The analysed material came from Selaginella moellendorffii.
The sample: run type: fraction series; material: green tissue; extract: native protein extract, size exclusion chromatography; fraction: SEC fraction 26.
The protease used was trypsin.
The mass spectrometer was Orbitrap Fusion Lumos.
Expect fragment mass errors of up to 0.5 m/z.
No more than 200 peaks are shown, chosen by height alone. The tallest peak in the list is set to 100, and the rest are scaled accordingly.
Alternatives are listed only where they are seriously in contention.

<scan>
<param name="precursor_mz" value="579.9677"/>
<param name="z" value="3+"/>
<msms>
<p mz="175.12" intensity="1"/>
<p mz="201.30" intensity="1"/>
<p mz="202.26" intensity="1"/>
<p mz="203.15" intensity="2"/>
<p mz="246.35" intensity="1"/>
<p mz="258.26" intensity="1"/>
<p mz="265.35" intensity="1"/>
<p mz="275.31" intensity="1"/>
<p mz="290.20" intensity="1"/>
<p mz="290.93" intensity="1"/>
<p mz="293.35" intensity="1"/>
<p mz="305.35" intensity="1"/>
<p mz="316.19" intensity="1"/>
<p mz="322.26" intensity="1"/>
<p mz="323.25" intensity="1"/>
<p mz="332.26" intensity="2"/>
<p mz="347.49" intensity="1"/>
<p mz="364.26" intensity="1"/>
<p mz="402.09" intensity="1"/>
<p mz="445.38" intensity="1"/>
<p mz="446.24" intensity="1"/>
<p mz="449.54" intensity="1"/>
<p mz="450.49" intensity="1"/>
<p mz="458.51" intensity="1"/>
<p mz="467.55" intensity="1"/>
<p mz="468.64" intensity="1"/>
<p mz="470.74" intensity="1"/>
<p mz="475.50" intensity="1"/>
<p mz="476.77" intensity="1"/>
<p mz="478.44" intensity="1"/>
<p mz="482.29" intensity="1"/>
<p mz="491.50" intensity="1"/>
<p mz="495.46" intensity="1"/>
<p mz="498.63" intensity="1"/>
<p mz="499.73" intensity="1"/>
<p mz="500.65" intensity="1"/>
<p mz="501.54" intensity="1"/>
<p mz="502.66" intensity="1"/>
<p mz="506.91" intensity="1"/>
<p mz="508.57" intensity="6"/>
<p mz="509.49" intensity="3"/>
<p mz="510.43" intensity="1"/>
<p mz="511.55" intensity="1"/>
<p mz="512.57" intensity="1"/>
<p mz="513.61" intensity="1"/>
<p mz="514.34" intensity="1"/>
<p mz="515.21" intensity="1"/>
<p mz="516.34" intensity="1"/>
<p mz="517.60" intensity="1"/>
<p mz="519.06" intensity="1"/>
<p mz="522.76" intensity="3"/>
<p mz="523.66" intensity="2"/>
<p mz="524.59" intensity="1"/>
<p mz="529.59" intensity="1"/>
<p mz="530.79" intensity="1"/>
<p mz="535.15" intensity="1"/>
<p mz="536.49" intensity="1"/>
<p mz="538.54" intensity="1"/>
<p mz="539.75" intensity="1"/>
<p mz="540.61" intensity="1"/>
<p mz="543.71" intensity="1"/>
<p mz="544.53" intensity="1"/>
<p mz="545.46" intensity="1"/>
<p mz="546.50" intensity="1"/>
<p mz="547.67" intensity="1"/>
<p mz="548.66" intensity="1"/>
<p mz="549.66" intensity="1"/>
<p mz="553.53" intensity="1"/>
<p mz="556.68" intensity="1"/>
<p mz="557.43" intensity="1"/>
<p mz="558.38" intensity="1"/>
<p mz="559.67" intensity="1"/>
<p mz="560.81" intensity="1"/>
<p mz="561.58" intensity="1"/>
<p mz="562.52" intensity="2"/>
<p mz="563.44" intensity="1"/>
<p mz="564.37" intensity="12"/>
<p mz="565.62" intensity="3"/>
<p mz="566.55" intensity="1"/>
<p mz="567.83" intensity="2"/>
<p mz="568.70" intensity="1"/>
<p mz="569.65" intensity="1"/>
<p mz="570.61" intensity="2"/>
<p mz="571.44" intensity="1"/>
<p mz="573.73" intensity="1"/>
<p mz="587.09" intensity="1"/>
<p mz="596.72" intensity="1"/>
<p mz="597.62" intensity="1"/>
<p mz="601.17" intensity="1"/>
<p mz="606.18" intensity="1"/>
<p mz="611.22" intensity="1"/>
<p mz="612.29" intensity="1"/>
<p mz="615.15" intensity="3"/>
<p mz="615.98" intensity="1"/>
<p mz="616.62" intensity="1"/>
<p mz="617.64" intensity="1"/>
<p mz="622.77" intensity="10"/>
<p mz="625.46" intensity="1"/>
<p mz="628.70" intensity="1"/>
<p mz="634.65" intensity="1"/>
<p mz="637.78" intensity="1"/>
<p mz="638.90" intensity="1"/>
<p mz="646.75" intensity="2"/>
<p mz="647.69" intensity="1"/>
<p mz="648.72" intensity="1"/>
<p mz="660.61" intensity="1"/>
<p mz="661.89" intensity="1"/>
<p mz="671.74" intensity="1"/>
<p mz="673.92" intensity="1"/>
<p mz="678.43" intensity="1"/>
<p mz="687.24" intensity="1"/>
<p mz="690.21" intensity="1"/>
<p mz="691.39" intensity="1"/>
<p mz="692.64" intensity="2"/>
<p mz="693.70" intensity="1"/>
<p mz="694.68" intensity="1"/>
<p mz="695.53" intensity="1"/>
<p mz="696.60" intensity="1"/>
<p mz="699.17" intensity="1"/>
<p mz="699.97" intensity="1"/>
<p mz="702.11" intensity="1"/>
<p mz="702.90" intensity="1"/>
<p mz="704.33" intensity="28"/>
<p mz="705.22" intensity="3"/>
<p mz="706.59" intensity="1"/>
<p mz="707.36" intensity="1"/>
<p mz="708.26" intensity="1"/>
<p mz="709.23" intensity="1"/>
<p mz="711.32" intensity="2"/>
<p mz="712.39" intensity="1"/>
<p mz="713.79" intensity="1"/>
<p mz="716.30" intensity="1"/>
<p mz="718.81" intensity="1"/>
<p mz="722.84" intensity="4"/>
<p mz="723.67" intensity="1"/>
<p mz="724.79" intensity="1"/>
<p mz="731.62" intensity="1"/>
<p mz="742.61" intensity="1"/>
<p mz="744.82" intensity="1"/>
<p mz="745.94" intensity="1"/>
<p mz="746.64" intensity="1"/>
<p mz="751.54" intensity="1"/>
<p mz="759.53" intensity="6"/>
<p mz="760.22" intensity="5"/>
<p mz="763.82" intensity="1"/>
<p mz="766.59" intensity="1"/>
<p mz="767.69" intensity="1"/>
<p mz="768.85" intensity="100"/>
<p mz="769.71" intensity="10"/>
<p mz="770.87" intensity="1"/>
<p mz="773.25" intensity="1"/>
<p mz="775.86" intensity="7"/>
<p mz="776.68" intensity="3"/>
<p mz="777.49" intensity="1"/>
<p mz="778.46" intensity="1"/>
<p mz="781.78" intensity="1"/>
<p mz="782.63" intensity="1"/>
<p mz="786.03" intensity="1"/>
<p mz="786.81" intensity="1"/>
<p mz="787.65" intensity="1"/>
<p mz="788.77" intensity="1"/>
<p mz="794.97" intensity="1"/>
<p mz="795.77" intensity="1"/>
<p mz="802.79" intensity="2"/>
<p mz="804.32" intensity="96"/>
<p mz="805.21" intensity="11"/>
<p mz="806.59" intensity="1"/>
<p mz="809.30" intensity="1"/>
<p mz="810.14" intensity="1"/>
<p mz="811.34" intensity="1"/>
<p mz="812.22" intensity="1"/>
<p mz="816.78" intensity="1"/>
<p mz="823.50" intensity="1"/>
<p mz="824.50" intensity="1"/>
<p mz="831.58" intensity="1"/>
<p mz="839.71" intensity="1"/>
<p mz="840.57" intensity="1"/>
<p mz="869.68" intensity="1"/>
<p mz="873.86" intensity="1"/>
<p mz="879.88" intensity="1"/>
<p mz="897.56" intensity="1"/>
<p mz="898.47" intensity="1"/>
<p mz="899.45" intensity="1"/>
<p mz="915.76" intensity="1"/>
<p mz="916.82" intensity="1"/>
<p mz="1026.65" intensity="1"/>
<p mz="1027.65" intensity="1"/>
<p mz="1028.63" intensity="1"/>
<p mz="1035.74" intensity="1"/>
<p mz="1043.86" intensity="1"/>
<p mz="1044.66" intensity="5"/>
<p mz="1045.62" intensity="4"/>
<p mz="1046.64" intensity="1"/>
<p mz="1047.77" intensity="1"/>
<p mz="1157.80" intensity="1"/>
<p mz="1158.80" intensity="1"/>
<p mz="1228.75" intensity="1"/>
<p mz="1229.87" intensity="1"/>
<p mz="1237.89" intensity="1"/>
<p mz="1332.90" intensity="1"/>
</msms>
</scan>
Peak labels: y12++ at 768.85; y13++ at 804.32; y11++ at 704.33; y10++ at 622.77; y12-H2O++ at 759.53; y8++ at 522.76
Candidate peptides:
  MAEYAEQLWDLLKK (confidence 99%)
Modifications: none; Elemental formula: C80H124N18O23S; Mass error: +0.3 ppm; Share of listed intensity explained: 57%; Backbone bonds with an ion: 5 of 13; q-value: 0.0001; Residues whose order the peaks leave open: A5-E6, Q7-K14